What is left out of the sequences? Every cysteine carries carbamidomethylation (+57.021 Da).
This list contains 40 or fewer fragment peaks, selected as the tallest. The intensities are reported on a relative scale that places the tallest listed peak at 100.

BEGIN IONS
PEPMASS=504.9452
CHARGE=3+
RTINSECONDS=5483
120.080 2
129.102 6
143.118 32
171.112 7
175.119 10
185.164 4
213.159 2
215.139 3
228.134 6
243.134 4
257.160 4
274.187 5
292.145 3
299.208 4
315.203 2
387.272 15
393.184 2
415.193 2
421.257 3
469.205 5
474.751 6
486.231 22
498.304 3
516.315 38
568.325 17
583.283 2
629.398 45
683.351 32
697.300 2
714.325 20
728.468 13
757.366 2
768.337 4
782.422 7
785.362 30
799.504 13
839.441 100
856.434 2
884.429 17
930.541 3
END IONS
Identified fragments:
175.119 → y1
274.187 → y2
387.272 → y3
516.315 → y4
629.398 → y5
315.203 → y5^2+
728.468 → y6
799.504 → y7
930.541 → y8
415.193 → b4
486.231 → b5
583.283 → b6
292.145 → b6^2+
714.325 → b7
785.362 → b8
393.184 → b8^2+
884.429 → b9
257.160 → y2-NH3
498.304 → y4-H2O
469.205 → b5-NH3
697.300 → b7-NH3
768.337 → b8-NH3
757.366 → a8
856.434 → a9
185.164 → VI-CO internal
213.159 → VI internal
215.139 → IE-CO internal
243.134 → IE internal
Rank 1: KGDNAPMAVIELVR
Estimated confidence: very high, 99%
Not ruled out: nothing close
Mods: none; Monoisotopic mass: 1511.8130 Da; Bonds covered: 10 of 13; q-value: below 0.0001; Protein match: Large ribosomal subunit protein bL17 (rplQ, P9WHD3); Location: 104-117; Stretches of unproven order: K1-N4
Apparently also in the isolation window: AVGVDFFVR, charge 2, m/z 505.28; its peaks: b2 171.112, b3 228.134, y3 421.257, y4 568.325, y5 683.351, y6 782.422, y7 839.441

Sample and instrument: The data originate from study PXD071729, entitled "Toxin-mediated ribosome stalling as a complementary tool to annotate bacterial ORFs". organism=Mycobacterium tuberculosis H37Rv. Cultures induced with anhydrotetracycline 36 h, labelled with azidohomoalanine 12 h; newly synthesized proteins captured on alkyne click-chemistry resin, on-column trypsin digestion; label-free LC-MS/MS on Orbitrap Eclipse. The digesting enzyme was trypsin. The spectra were recorded on Orbitrap Eclipse.